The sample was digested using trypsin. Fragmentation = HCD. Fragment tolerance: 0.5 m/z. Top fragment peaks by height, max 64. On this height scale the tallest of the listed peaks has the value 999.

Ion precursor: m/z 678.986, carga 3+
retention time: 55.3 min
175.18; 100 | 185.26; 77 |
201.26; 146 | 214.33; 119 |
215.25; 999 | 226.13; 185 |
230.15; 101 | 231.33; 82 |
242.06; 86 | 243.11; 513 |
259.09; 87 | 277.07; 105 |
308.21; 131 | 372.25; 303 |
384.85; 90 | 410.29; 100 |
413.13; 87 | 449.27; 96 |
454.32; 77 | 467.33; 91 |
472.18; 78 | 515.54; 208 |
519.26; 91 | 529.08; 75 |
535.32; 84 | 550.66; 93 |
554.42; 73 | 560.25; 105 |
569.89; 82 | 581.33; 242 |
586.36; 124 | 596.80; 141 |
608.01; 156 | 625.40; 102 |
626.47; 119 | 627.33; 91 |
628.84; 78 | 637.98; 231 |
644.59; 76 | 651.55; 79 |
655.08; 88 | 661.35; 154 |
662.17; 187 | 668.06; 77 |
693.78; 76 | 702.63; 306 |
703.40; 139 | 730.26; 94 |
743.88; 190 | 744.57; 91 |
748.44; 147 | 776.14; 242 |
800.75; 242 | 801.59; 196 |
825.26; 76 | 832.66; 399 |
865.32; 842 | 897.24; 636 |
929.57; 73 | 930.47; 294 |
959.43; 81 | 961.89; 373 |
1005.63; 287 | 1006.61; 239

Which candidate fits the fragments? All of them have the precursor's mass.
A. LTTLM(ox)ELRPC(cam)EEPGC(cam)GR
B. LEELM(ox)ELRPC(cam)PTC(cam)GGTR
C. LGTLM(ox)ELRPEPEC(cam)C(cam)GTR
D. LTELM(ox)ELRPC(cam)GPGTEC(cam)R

LEELM(ox)ELRPC(cam)PTC(cam)GGTR, candidate B.

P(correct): 0.99
Fragment ions: y1 (175.18), y6 (651.55), y7 (748.44), y9 (1005.63), y10²⁺ (581.33), y11²⁺ (637.98), y12²⁺ (702.63), y13²⁺ (776.14), y14²⁺ (832.66), y15²⁺ (897.24), y16²⁺ (961.89), b2 (243.11), b3 (372.25), b10²⁺ (644.59), y11-H2O²⁺ (628.84), b4-H2O (467.33), a2 (215.25)